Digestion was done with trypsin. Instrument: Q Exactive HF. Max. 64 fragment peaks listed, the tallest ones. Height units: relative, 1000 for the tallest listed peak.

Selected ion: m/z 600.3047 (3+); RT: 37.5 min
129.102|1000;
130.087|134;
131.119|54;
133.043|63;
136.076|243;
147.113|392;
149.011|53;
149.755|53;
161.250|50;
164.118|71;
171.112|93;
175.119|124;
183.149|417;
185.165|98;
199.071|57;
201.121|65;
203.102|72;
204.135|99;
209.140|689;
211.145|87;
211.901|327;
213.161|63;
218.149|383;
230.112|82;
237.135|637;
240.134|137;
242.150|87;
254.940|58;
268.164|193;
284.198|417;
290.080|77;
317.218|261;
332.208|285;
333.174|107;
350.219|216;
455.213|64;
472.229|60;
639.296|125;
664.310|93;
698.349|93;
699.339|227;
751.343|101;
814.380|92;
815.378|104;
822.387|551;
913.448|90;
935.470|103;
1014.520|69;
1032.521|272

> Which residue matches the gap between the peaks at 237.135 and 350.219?
The spacing comes out at 113.084. That corresponds to leucine or isoleucine (L/I), residue mass 113.084.

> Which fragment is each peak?
mz,ion
129.102,y1-H2O
209.140,a2
237.135,b2
822.387,y8
183.149,int. PI-CO
147.113,y1
218.149,y2
332.208,b3-H2O
1032.521,y10
350.219,b3
130.087,y1-NH3
639.296,b5
333.174,y3
935.470,y9
751.343,y7
185.165,int. VI-CO
664.310,y6
211.145,int. PI
290.080,int. C(+57.02)E
203.102,int. TT
1014.520,y10-H2O
201.121,y2-NH3
213.161,int. VI
133.043,immonium C(cam)

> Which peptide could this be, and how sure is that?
{"HVIC(+57.02)EKPIASTTEDAK": "high"}

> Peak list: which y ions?
y1, y2, y3, y6, y7, y8, y9 and y10.

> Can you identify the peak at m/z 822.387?
Ion y8 is the peak at m/z 822.387: the last 8 residues (ASTTEDAK), charge 1+.

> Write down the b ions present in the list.
b2, b3 and b5.

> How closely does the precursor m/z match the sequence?
The m/z should be 600.3050 in theory, so the error is -0.5 ppm.